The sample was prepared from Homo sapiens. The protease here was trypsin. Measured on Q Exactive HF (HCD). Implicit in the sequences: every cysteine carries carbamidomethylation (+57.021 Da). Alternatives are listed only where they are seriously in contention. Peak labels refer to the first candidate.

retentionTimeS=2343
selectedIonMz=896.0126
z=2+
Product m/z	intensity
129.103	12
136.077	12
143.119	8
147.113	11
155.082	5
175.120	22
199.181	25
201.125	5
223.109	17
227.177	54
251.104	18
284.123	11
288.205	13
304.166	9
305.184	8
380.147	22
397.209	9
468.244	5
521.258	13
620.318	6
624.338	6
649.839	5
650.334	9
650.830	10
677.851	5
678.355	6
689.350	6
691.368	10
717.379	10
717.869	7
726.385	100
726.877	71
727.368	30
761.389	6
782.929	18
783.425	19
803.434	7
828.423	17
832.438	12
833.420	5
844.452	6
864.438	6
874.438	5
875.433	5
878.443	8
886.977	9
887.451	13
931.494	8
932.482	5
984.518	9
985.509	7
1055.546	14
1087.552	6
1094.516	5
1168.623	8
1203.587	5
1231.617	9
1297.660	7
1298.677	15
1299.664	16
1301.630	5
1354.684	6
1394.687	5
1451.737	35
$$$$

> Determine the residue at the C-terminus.
Lysine, K.

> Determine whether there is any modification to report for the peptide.
Yes, it carries formylation on K9.

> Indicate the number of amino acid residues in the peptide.
The peptide is 17 residues long.

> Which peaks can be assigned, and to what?
147.113 is y1 +K | 305.184 is y3 +GT | 521.258 is y5 +SE | 620.318 is y6 +V | 691.368 is y7 +A | 828.423 is y8 +H | 984.518 is y9 +K[Formyl] | 1055.546 is y10 +A | 1168.623 is y11 +L | 1297.660 is y12 +E | 1354.684 is y13 +G | 677.851 is y13^2 | 1451.737 is y14 +P | 726.385 is y14^2 | 782.929 is y15^2 +L | 227.177 is b2 +LL | 129.103 is y1-H2O | 717.379 is y14-H2O^2 | 717.869 is y14-NH3^2 | 199.181 is a2 | 155.082 is internal PG | 284.123 is internal PGE | 397.209 is internal LPGE | 468.244 is internal PGELA | 624.338 is internal PGELAK[Formyl] | 678.355 is y13^2 13C | 783.425 is y15^2 13C

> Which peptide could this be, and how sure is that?
LLLPGELAK[Formyl]HAVSEGTK
How sure: strong, 90%

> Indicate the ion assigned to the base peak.
Assignment for m/z 726.385: y14^2, i.e. the last 14 residues (PGELAKHAVSEGTK), charge 2+.

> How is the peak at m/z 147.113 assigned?
Peak m/z 147.113 -> y1: the last residue (K), charge 1+.

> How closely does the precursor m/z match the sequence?
Calc. m/z 896.0042, error +9.4 ppm.